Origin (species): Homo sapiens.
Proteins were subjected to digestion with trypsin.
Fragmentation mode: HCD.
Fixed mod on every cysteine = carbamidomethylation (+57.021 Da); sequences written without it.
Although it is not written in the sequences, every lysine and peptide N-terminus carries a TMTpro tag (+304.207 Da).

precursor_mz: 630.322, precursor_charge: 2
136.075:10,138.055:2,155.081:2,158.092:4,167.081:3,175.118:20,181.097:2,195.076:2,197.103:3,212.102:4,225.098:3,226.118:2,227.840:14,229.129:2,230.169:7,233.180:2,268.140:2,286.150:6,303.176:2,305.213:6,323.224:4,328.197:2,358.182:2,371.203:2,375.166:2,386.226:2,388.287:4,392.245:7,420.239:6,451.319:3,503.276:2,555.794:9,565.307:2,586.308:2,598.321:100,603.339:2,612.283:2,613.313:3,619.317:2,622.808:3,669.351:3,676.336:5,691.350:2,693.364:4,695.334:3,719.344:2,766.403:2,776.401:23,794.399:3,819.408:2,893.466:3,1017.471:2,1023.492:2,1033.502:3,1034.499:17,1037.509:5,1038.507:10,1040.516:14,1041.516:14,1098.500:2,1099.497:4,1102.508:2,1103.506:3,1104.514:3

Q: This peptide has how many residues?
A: Number of residues: 7.

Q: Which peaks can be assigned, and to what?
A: {"175.12": "y1 +R", "303.18": "y2 +Q", "565.31": "y4 +YV", "693.36": "y5 +Q", "420.24": "b1 +D", "695.33": "b3 +M(ox)Q", "158.09": "y1-17", "286.15": "y2-17", "676.34": "y5-17", "776.40": "y6-64", "503.28": "b2-64", "794.40": "b4-64", "893.47": "b5-64", "392.25": "a1", "598.32": "p-64^2+", "136.08": "immonium Y", "305.21": "intact tag"}

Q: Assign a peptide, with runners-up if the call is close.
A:
  DM(ox)QYVQR (99%)